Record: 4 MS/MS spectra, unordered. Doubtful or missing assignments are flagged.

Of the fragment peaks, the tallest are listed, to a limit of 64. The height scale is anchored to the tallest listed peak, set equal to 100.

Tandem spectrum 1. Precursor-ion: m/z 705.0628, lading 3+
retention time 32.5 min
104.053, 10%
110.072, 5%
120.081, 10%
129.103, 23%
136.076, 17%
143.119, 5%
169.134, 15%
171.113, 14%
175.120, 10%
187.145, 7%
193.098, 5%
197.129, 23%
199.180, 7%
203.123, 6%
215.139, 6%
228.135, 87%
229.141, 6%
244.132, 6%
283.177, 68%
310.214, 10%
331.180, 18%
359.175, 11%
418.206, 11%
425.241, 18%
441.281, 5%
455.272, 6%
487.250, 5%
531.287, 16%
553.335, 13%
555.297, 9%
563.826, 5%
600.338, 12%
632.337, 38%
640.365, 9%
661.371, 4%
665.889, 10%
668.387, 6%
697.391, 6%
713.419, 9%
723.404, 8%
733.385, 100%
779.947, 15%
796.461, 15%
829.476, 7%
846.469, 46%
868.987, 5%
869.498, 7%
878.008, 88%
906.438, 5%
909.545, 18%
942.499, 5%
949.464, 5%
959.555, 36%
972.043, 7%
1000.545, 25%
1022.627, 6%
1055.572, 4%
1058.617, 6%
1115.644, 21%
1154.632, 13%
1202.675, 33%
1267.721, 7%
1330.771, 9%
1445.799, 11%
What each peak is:
  104.053 imm(M)
  143.119 a2
  169.134 int. PV-CO
  171.113 b2
  175.120 y1
  187.145 int. IT-CO
  197.129 int. PV
  215.139 int. IT
  228.135 b3
  244.132 int. DK
  310.214 int. PVI
  331.180 a4
  359.175 b4
  418.206 y3
  425.241 int. PVID
  531.287 y4
  553.335 int. PVIDK
  555.297 b6
  632.337 y5
  640.365 int. PVIDKS
  665.889 y12^2+
  668.387 b7
  723.404 y13^2+
  733.385 y6
  779.947 y14^2+
  829.476 y15^2+
  846.469 y7
  869.498 y16-NH3^2+
  878.008 y16^2+
  959.555 y8
  972.043 y18^2+
  1000.545 y19^2+
  1058.617 y9
  1115.644 y10
  1154.632 b12
  1202.675 y11
  1267.721 b13
  1330.771 y12
  1445.799 y13
Rank 1: IGGMPVIDKSGVLITTINER
Conf.: 99%
Mods: none
Elemental formula: C92H161N25O29S
Theoretical neutral mass: 2112.1613 Da
Error: +2.5 ppm
Share of listed intensity explained: 75%
Order not fixed by the main ion series: N18-E19

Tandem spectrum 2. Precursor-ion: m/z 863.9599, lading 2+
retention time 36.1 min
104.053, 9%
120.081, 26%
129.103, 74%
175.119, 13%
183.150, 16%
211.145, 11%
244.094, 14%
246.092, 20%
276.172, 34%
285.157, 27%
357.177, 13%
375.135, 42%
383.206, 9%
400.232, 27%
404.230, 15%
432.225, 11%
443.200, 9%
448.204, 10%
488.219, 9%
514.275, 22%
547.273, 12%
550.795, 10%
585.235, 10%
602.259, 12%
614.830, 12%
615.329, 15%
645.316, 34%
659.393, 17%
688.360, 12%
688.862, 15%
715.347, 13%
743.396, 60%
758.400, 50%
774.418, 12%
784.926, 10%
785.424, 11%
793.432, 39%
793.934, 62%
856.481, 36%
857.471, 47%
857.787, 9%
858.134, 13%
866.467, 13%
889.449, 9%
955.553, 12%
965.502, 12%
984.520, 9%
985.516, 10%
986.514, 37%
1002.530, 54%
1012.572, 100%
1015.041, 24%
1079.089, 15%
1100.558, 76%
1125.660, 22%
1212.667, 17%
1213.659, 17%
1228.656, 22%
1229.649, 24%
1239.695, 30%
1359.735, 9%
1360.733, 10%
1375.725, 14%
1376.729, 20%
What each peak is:
  104.053 imm(M)
  129.103 y1-H2O
  246.092 b2
  357.177 int. NEL
  375.135 b3
  448.204 y4
  488.219 b4
  547.273 y5
  585.235 b5-NH3
  602.259 b5
  715.347 b6
  743.396 y7
  856.481 y8
  955.553 y9
  984.520 b9
  985.516 b9 isotope
  1012.572 y10
  1125.660 y11
  1239.695 y12
  1376.729 b13-H2O
Rank 1: MNELNIGVLPVVDGEK
Conf.: 50%
Next best: MNELNIGVIPVVDGEK, probability 50%
Probable co-eluting peptide: IGNFKVDLDPIFKNEVIMNPQR (3+), giving y1 175.119, b3 285.157, y3 400.232, b4 432.225, y4 514.275, y5 645.316, b6 659.393, y6 758.400, b7 774.418, y7 857.471, y8 986.514, b9 1002.530, y9 1100.558, b11 1212.667, y10 1228.656, b12 1359.735, y11 1375.725

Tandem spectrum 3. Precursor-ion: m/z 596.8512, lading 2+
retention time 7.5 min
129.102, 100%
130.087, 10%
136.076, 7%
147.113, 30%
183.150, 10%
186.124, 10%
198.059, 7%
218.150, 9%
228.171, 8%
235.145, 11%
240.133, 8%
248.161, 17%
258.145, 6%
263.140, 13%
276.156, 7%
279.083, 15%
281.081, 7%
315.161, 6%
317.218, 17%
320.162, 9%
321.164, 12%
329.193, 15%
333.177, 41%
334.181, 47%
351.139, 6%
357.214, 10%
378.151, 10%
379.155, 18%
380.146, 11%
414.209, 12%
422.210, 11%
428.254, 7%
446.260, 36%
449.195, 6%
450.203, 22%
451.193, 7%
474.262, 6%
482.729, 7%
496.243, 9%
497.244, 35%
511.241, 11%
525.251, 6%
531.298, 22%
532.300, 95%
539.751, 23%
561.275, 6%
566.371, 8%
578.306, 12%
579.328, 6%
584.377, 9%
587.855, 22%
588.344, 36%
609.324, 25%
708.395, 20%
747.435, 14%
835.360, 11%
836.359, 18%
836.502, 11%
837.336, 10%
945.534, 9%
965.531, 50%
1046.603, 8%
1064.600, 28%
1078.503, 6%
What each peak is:
  129.102 y1-H2O
  130.087 y1-NH3
  136.076 imm(Y)
  147.113 y1
  228.171 b2
  248.161 y2
  357.214 b3
  428.254 y4-H2O
  446.260 y4
  474.262 y8-H2O^2+
  566.371 b5-H2O
  584.377 b5
  588.344 prec-NH3^2+
  609.324 y5
  708.395 y6
  747.435 b6
  945.534 b8
  965.531 y8
  1046.603 b9
  1064.600 y9
Rank 1: KVEKVYPTTK
Conf.: 99%
Mods: none
Elemental formula: C55H93N13O16
Theoretical neutral mass: 1191.6863 Da
Error: +1.3 ppm
Share of listed intensity explained: 40%
Order not fixed by the main ion series: P7-T8

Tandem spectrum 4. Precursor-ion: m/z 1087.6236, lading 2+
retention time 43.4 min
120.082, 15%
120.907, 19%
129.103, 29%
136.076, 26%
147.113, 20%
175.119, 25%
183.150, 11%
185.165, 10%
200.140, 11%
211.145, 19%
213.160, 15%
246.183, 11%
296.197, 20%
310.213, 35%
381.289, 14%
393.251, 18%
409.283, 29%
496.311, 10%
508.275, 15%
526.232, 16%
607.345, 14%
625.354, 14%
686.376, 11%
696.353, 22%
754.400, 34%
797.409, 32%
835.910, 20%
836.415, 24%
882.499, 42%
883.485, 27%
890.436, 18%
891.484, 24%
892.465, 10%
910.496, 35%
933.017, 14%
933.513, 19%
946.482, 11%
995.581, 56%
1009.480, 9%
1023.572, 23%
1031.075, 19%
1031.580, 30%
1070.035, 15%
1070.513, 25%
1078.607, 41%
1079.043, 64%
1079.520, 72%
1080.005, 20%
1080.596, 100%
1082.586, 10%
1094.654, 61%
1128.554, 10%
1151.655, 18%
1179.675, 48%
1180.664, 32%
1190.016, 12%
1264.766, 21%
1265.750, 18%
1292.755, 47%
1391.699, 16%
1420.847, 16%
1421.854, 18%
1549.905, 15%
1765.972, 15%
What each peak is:
  120.082 imm(F)
  129.103 y1-H2O
  147.113 y1
  183.150 a2
  185.165 int. LV-CO
  211.145 b2
  213.160 int. LV
  246.183 y2
  296.197 int. PVV
  310.213 b3
  381.289 a4
  393.251 y3
  409.283 b4
  496.311 b5
  508.275 y4
  607.345 b6-H2O
  625.354 b6
  696.353 y6
  754.400 b7
  797.409 y7
  882.499 b8
  883.485 y16^2+
  891.484 b17^2+
  892.465 y8-H2O
  910.496 y8
  933.017 y17^2+
  933.513 y17^2+ isotope
  995.581 b9
  1023.572 y9
  1031.075 y19^2+
  1031.580 y19^2+ isotope
  1078.607 prec-H2O^2+
  1080.596 y10
  1094.654 b10
  1151.655 b11
  1179.675 y11
  1264.766 b12
  1292.755 y12
  1420.847 y13
  1421.854 y13 isotope
  1549.905 y14
  1765.972 y16
Rank 1: LPVVSEEKLVGIITSTDFVK
Conf.: 99%
Mods: none
Elemental formula: C100H168N22O31
Theoretical neutral mass: 2173.2246 Da
Error: +3.7 ppm
Share of listed intensity explained: 69%
Order not fixed by the main ion series: S15-T16

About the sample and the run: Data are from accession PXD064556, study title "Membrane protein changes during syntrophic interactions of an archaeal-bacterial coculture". Species in the dataset: Nitratidesulfovibrio vulgaris str. Hildenborough and Methanococcus maripaludis S2. Protease used: trypsin. These are HCD spectra acquired on Orbitrap Exploris 480.